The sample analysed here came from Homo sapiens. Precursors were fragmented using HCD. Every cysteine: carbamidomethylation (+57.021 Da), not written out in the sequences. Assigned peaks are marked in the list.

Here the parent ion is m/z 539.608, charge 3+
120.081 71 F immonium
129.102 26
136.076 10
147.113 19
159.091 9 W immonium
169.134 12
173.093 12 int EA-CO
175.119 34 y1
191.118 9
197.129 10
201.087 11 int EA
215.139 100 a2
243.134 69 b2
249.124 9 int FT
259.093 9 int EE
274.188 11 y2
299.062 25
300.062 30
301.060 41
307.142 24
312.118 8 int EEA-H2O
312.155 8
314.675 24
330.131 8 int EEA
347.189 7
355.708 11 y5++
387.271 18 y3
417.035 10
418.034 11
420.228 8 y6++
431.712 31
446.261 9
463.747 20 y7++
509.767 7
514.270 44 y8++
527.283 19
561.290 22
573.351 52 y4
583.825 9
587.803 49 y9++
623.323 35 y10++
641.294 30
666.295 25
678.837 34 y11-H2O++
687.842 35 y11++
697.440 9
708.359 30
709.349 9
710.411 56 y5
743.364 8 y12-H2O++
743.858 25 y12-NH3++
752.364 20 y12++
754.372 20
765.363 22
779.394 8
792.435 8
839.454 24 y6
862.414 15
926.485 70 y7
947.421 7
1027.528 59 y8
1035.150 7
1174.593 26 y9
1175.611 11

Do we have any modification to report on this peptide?
No, none to report.

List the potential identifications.
LEEAFTSEHWLVR - 0.99

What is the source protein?
Dolichyl-diphosphooligosaccharide--protein glycosyltransferase subunit STT3B (STT3B, Q8TCJ2), residues 756 to 768.

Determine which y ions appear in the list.
y1, y2, y3, y4, y5, y6, y7, y8, y9, y10, y11 and y12.